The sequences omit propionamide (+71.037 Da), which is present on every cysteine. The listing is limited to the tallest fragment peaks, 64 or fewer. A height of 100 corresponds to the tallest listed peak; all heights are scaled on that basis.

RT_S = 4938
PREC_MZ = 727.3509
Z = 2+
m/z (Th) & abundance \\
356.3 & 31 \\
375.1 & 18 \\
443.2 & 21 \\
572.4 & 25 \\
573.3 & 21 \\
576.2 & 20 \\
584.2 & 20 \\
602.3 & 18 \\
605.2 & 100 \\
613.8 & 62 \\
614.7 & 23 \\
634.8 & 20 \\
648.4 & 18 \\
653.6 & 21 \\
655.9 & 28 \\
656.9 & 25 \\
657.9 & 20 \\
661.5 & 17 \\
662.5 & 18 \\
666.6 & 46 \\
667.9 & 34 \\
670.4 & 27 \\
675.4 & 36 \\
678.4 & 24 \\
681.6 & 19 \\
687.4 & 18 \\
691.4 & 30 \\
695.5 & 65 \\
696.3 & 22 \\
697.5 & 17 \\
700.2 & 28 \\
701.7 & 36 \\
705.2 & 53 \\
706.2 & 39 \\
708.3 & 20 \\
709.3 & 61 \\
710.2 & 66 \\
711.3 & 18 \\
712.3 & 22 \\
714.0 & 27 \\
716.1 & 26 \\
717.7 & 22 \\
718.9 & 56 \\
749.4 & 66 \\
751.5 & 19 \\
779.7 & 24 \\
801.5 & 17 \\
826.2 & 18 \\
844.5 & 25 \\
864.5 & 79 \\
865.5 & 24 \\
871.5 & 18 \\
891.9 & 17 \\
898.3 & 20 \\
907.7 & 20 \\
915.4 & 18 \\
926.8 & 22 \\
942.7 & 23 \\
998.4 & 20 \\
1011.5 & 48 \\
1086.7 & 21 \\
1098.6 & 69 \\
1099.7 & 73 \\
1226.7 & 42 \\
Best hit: NLQSFDPFADATK
Conf.: 99%
Precursor error: -0.9 ppm
Bond coverage: 6 of 12
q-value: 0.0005
Measured neutral mass: 1452.687 Da
Specificity: one end was not made by the enzyme
Residues whose order the peaks leave open: P7-K13
Interpreted peaks:
356.3: b3
443.2: b4
572.4: b5-18
613.8: y11(2+)
670.4: y12(2+)
687.4: b6-18
705.2: b6
749.4: y7
864.5: y8
865.5: y8 M+1
1011.5: y9
1098.6: y10
1226.7: y11

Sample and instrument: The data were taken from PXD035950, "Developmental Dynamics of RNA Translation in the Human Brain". This one is from Homo sapiens. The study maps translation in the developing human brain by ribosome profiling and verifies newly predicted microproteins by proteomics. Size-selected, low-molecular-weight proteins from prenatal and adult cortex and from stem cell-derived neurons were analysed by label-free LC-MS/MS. Sample conditions: material: neurons. For digestion, trypsin was used. Fragmentation by CID; spectra measured on LTQ Orbitrap Velos. Fragment m/z values are accurate only to about 0.5.